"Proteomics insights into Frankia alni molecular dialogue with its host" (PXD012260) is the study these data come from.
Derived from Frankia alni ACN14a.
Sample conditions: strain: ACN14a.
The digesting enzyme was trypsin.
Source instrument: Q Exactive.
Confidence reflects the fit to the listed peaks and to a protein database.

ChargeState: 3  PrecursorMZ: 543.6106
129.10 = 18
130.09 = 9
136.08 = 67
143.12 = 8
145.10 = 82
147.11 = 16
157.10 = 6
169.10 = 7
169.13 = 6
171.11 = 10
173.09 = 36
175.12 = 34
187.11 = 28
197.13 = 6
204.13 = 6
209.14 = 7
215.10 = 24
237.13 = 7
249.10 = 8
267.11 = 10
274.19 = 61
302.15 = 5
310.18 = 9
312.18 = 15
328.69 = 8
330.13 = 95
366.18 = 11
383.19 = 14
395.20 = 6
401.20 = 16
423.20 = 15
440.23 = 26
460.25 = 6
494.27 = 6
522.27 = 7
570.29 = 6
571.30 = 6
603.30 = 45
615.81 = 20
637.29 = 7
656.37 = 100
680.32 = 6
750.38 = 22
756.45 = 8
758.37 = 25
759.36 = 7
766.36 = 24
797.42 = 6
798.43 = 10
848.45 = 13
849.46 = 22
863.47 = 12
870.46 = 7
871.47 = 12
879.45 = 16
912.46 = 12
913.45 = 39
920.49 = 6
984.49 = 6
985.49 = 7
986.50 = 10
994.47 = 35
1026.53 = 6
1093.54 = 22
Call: LGVEHVDLYYQHR (prob. 0.99)
Mods: none
Theoretical neutral mass: 1627.8107 Da
Bonds covered: 12 of 12
Organism: Frankia alni
Observed mass: 1627.810 Da
Order not fixed by the main ion series: none
Identified fragments: Imm-Y = 136.08, y4+ = 603.30, y7+ = 994.47, y1+ = 175.12, y3+ = 440.23, y12++ = 758.37, y5+ = 766.36, b7+ = 750.38, y8+ = 1093.54, y9++ = 615.81, y6+ = 879.45, GVEH internal = 423.20, y2+ = 312.18, b8+ = 863.47, VEH internal = 366.18, b2+ = 171.11, a2+ = 143.12, b9+ = 1026.53, y10++ = 680.32, y4++ = 302.15
Probably co-isolated: VDDVPVADVR, charge 2, m/z 542.79; its peaks: b2+ = 215.10, y2+ = 274.19, b3+ = 330.13, y4+ = 460.25, y6+ = 656.37, y8+ = 870.46, y9+ = 985.49